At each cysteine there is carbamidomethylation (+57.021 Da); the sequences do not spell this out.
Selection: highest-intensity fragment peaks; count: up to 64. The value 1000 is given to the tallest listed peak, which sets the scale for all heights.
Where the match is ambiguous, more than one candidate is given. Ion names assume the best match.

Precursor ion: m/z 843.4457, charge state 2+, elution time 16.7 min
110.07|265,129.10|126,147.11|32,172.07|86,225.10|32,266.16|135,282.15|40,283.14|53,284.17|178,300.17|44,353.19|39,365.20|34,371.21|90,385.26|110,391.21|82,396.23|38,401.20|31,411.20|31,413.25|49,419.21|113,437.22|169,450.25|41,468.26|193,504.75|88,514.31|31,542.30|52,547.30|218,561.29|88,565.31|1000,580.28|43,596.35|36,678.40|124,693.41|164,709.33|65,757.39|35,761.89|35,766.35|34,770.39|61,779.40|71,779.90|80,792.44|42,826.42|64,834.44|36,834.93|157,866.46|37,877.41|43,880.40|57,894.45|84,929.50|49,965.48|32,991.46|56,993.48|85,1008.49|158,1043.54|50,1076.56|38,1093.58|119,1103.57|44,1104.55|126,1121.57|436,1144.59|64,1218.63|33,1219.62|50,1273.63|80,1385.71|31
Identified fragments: y1 147.11; y2 284.17; y3 371.21; y4 468.26; y5 565.31; y6 678.40; y7 792.44; y8 929.50; y9 1043.54; y10 1144.59; y11 1273.63; y14^2+ 779.40; b3 300.17; b4 413.25; b5 542.30; b7 757.39; b8 894.45; b9 1008.49; b9^2+ 504.75; b10 1121.57; b10^2+ 561.29; b11 1218.63; b14^2+ 770.39; y1-H2O 129.10; y2-H2O 266.16; y3-H2O 353.19; y4-H2O 450.25; y5-H2O 547.30; b3-NH3 283.14; b4-NH3 396.23; b9-NH3 991.46; b10-H2O 1103.57; b10-NH3 1104.55; a4 385.26; a10 1093.58; precursor-H2O^2+ 834.44; precursor-NH3^2+ 834.93; internal GN 172.07; internal SH 225.10; internal PPS 282.15; internal HNL 365.20; internal PPSH 419.21; immonium H 110.07; y14^2+ isotope 779.90
Candidate: KGNIETNHNLPPSHK [very high]
Modified residues: none | Formula: C72H116N24O23 | Theoretical neutral mass: 1684.8645 Da | Precursor mass error: +7.3 ppm | Matched intensity: 81% | Bond coverage: 13 of 14 | From protein: Isocitrate dehydrogenase [NAD] subunit gamma, mitochondrial (IDH3G, P51553) | Protein positions: 115-129

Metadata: Sample from Homo sapiens. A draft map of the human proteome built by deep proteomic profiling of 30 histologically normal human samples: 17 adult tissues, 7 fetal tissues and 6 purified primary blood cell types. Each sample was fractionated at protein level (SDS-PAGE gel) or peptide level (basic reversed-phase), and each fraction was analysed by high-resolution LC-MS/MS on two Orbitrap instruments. Sample conditions: clinical group: histologically normal; time: adult; material: heart; extract: basic reversed-phase peptide fractionation; method: basic reversed-phase fractionation, LTQ Orbitrap Velos; fraction: 25. MS/MS fragmentation: HCD.